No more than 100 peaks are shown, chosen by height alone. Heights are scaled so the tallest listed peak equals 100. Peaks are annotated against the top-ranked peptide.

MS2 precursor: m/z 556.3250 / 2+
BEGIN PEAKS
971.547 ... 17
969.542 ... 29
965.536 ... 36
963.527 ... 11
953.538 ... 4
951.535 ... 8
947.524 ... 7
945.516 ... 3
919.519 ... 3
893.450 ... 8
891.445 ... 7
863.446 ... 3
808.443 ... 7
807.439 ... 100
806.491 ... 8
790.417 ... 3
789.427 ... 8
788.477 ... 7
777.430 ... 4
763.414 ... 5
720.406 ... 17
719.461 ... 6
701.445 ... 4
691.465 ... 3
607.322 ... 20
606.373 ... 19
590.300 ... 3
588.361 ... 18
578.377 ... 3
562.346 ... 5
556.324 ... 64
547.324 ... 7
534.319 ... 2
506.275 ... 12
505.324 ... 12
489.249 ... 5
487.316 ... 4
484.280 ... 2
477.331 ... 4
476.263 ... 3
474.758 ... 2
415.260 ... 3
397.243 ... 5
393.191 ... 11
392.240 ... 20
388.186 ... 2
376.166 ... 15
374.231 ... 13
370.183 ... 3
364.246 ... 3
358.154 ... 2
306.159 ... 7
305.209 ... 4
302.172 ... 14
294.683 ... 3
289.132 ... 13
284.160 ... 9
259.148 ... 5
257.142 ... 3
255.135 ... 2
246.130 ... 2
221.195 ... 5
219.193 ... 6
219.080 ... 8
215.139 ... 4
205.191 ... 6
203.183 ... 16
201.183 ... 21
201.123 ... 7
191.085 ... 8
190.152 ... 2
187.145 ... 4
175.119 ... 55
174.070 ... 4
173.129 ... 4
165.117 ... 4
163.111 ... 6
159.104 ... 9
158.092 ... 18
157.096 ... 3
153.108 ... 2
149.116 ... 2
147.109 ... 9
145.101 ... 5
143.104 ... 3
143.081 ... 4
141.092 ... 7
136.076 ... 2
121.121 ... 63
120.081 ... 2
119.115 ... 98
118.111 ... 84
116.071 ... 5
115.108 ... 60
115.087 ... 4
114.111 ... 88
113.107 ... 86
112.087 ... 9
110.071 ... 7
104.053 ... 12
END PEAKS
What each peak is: 175.119 y1 +R | 306.159 y2 +M | 393.191 y3 +S | 506.275 y4 +L | 607.322 y5 +T | 720.406 y6 +L | 392.240 b1 +[+304.2054]-S | 505.324 b2 +L | 606.373 b3 +T | 719.461 b4 +L | 806.491 b5 +S | 158.092 y1-NH3 | 289.132 y2-NH3 | 376.166 y3-NH3 | 489.249 y4-NH3 | 590.300 y5-NH3 | 487.316 b2-H2O | 588.361 b3-H2O | 701.445 b4-H2O | 788.477 b5-H2O | 919.519 b6-H2O | 364.246 a1 | 477.331 a2 | 578.377 a3 | 691.465 a4 | 547.324 p-H2O^2+ | 556.324 p^2+ | 284.160 int. TLS-H2O | 302.172 int. TLS | 104.053 Imm-M | 112.087 Imm-R-NH3 | 305.209 tag ion | 113.107 reporter | 114.111 reporter | 115.108 reporter | 118.111 reporter | 119.115 reporter | 121.121 reporter
What it could be: {"[+304.2054]-SLTLSMR": "confident"}
Calculated monoisotopic mass: 1110.6374 Da
Mass error: -1.7 ppm
Matched intensity: 64%
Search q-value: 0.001
Order taken from the database: none

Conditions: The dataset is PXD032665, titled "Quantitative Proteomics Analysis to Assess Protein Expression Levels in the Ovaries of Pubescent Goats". The sample was prepared from Capra hircus. The sample: strain: Anhui white goat; material: ovary; itraq mix: prepubertal and pubertal ovaries. Digestion protease: trypsin. Analysis was carried out on Q Exactive HF.